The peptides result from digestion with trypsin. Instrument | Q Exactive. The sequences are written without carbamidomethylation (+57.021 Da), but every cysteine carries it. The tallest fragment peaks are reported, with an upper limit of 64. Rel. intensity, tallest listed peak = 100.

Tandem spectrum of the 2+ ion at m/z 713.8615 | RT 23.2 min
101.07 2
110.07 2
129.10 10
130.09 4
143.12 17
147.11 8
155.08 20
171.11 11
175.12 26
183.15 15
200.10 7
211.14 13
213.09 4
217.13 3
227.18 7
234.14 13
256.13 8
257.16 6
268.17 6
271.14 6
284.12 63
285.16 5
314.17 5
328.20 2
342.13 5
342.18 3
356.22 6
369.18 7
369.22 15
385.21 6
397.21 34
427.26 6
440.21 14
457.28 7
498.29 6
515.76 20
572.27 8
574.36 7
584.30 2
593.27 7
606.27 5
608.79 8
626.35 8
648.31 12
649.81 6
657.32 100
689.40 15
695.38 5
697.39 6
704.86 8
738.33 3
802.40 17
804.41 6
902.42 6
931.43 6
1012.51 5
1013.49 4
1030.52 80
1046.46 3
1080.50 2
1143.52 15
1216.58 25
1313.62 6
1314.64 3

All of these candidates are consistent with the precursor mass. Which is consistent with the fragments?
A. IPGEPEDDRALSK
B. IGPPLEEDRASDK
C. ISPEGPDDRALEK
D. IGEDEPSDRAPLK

It is A, IPGEPEDDRALSK.

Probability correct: 0.99
Assigned peaks: y1-H2O at 129.10; y1-NH3 at 130.09; y1 at 147.11; int(PG) at 155.08; a2 at 183.15; b2 at 211.14; y2 at 234.14; b3 at 268.17; int(PGE) at 284.12; int(PED) at 342.13; a4 at 369.22; b4 at 397.21; y9²⁺ at 515.76; y5 at 574.36; y11²⁺ at 608.79; y12-H2O²⁺ at 648.31; y12²⁺ at 657.32; y6 at 689.40; precursor-H2O²⁺ at 704.86; b7 at 738.33; y7 at 804.41; y9-H2O at 1012.51; y9-NH3 at 1013.49; y9 at 1030.52; b10 at 1080.50; y11 at 1216.58; y12 at 1313.62
Apparently also in the isolation window: GINPDEPVSDEQK (2+, m/z 714.34): b2 at 171.11; b3 at 285.16; y5 at 606.27; y7 at 802.40; y8 at 931.43; y9 at 1046.46; y10 at 1143.52